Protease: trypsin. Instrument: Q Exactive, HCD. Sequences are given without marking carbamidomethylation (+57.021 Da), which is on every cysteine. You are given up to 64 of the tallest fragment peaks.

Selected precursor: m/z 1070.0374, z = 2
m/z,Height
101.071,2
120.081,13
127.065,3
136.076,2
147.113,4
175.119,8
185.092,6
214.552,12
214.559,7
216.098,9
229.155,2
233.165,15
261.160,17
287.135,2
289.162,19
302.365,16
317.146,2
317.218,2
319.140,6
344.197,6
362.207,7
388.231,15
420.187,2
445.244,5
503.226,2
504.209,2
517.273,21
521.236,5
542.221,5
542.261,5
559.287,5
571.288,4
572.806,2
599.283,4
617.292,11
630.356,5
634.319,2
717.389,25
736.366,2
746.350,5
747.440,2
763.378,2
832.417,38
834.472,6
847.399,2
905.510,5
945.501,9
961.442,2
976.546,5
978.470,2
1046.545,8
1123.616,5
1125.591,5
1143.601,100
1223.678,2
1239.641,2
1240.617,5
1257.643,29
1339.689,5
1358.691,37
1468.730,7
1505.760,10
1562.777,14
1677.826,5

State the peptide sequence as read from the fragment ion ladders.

The precursor is at m/z 1070.0374, its charge is 2+, and its neutral mass is 2138.060 Da.

The y series goes from the C-terminus, and its starting value is water plus a proton (19.018):
y1 175.119: +156.101 = R
y2 289.162: +114.043 = N
y3 388.231: +99.069 = V
y4 517.273: +129.042 = E
y5 630.356: +113.083 = L/I
y6 717.389: +87.033 = S
y7 832.417: +115.028 = D
y8 945.501: +113.084 = L/I
y9 1046.545: +101.044 = T
y10 1143.601: +97.056 = P
y11 1257.643: +114.042 = N
y12 1358.691: +101.048 = T
y13 1505.760: +147.069 = F
y14 1562.777: +57.017 = G
What is left from the last y ion to MH+: 576.29 = a gap that this step does not resolve

The b ions, taken from the N-terminus, build up from a proton (1.007):
b2 261.160: +260.153 = tentatively F + L/I, order unknown
b3 362.207: +101.047 = T
b ion 634.319: +272.112 = a gap that this step does not resolve

The complement of y 1562.777 lies 215.09 from b 362.207: tentatively N + T, or Q + S, order unknown

Partial sequence: {260.153}T{215.09}GFTNPTLDSLEVNR. Each L may be isoleucine.

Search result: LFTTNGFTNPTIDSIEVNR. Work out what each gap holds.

260.153 Da is LF, whose residues add up to 260.152.
215.09 Da is TN, whose residues add up to 215.091.
Whole peptide: calculated 2138.064 Da, measured 2138.060.

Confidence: high
What each peak is: 120.081 imm F, 175.119 y1+, 216.098 int TN, 233.165 a2+, 261.160 b2+, 289.162 y2+, 317.146 int TTN, 319.140 int NGF, 344.197 b3-H2O+, 362.207 b3+, 388.231 y3+, 420.187 int TNGF, 445.244 b4-H2O+, 517.273 y4+, 559.287 b5-H2O+, 617.292 b6-NH3+, 630.356 y5+, 634.319 b6+, 717.389 y6+, 763.378 b7-H2O+, 832.417 y7+, 945.501 y8+, 978.470 b9-H2O+, 1046.545 y9+, 1125.591 y10-H2O+, 1143.601 y10+, 1239.641 y11-H2O+, 1240.617 y11-NH3+, 1257.643 y11+, 1358.691 y12+, 1505.760 y13+, 1562.777 y14+